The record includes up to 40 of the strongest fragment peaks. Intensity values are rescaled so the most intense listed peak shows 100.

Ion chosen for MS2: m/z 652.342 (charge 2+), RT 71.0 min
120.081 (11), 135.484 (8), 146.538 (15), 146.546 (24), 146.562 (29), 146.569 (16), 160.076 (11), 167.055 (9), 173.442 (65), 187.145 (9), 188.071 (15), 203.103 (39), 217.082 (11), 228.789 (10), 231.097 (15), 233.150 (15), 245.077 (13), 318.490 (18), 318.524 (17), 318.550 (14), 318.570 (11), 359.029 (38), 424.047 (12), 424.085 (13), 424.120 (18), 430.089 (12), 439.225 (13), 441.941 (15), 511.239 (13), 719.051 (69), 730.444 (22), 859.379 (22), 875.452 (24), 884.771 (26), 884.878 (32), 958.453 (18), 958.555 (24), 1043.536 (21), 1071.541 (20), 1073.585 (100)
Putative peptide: TEDEVERVITI - 99%
Mods: none; Elemental formula: C55H94N14O22; Calculated monoisotopic mass: 1302.6667 Da; Cleavages seen: 6 of 10; Precursor neutral mass: 1302.669 Da; Residues whose order the peaks leave open: T1-E2, E4-V5, E6-R7, T10-I11
Assigned peaks: 203.10 -> a2, 231.10 -> b2, 233.15 -> y2, 730.44 -> y6, 859.38 -> b7, 958.45 -> b8, 958.56 -> y8, 1043.54 -> a9, 1071.54 -> b9, 1073.59 -> y9

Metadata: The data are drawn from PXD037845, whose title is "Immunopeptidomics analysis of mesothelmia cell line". The sample analysed here came from Homo sapiens. Protease treatment was omitted before the peptides were measured. These spectra were measured on Orbitrap Fusion.